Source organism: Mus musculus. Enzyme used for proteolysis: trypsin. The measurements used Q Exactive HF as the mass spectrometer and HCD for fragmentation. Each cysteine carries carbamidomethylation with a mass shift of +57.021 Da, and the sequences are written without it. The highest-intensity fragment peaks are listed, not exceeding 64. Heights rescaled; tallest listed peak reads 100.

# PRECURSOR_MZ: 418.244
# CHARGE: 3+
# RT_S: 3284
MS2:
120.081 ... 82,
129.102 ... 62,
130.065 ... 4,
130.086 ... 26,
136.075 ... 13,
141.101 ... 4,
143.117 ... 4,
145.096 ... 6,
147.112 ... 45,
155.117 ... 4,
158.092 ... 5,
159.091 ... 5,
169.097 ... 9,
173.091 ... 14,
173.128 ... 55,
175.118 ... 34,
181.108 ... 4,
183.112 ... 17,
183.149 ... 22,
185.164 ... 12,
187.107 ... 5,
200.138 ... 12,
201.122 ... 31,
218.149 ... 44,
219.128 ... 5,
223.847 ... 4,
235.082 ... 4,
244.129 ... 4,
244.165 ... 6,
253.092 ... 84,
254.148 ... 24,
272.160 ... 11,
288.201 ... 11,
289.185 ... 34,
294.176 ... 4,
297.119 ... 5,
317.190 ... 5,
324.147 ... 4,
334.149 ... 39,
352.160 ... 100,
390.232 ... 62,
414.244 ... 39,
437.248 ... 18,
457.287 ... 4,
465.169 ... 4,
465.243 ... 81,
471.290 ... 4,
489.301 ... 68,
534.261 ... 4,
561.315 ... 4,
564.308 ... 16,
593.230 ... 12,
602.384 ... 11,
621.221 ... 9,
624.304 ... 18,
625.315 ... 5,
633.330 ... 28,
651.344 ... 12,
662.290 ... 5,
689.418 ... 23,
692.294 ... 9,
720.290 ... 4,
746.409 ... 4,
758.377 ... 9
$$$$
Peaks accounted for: 147.112 [y1 +K]; 218.149 [y2 +A]; 289.185 [y3 +A]; 145.096 [y3 2+]; 390.232 [y4 +T]; 489.301 [y5 +V]; 602.384 [y6 +I]; 689.418 [y7 +S]; 253.092 [b2 +HD]; 352.160 [b3 +V]; 465.243 [b4 +I]; 564.308 [b5 +V]; 651.344 [b6 +S]; 129.102 [y1-H2O]; 130.086 [y1-NH3]; 200.138 [y2-H2O]; 201.122 [y2-NH3]; 272.160 [y3-NH3]; 187.107 [y4-NH3 2+]; 471.290 [y5-H2O]; 235.082 [b2-H2O]; 334.149 [b3-H2O]; 633.330 [b6-H2O]; 746.409 [b7-H2O]; 437.248 [a4]; 173.091 [internal-TA]; 244.129 [internal-TAA]
Candidates:
  HDVIVSIVTAAK | 99%
Molecular formula: C56H97N15O17
Calculated monoisotopic mass: 1251.7187 Da
Bond coverage: 10 of 11
Source protein: Sister chromatid cohesion protein PDS5 homolog B (Pds5b, Q4VA53)
Position in protein: 368-379
Organism: Mus musculus
Neutral mass: 1251.710 Da
Residues the ladder does not order: H1-D2